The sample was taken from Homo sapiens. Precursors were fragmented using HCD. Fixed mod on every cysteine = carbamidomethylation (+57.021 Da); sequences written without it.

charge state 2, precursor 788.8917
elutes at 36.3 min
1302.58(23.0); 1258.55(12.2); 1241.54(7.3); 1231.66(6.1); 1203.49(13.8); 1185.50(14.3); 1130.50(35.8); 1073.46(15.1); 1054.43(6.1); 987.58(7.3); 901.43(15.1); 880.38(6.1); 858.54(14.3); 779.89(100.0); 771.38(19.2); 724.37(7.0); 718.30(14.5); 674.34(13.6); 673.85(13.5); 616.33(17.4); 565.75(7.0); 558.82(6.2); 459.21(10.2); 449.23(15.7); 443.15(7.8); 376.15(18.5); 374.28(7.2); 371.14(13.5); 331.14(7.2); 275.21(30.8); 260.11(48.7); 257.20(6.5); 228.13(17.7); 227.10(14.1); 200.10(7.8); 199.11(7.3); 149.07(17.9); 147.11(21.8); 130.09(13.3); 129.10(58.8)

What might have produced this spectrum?
ETDDEEENKLVKK
Estimated confidence: 0.99

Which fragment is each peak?
y1-H2O (129.10) | y1-NH3 (130.09) | y1 (147.11) | y2-H2O (257.20) | y2 (275.21) | y3 (374.28) | b4-H2O (443.15) | y9^2 (558.82) | y10^2 (616.33) | y11^2 (673.85) | y11^2 iso1 (674.34) | y12^2 (724.37) | precursor-H2O^2 (779.89) | y7 (858.54) | y8 (987.58) | b10-H2O (1185.50) | b10 (1203.49) | y10 (1231.66) | b11 (1302.58)

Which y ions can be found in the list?
y1, y2, y3, y7, y8, y9, y10, y11 and y12.

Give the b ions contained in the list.
b10 and b11.

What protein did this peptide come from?
Septin-7 (SEPTIN7, Q16181), residues 227 to 239.

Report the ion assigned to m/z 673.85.
The signal at m/z 673.85 corresponds to y11^2, namely the last 11 residues (DDEEENKLVKK), charge 2+.